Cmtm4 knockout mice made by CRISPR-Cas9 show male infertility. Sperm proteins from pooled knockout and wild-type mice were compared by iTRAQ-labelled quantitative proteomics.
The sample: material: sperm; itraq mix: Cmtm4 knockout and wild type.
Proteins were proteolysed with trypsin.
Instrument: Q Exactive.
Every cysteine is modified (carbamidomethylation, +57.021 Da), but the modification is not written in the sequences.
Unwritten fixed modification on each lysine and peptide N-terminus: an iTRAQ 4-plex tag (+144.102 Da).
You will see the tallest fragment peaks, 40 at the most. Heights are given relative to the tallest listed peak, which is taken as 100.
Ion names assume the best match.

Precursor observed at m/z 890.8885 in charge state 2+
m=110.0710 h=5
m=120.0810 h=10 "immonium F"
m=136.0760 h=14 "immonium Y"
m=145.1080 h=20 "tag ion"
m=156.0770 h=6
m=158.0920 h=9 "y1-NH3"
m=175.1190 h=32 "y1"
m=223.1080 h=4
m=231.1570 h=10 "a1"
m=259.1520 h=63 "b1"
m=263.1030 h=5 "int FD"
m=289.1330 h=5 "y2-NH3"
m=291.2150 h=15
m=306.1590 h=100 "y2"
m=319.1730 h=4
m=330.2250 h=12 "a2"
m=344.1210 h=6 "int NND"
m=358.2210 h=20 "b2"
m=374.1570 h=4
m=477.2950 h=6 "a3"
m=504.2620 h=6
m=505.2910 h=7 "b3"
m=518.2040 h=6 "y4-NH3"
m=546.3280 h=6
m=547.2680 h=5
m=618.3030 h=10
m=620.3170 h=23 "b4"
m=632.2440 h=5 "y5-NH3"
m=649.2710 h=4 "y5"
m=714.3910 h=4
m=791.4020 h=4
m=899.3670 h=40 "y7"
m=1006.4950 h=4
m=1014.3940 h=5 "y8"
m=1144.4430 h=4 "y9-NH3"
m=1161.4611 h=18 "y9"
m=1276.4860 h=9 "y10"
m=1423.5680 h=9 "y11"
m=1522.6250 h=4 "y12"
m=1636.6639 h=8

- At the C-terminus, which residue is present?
  Residue: arginine (R).

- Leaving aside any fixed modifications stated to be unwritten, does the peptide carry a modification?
  No, none to report.

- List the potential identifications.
  NVFDFDSYNNDMR, 0.99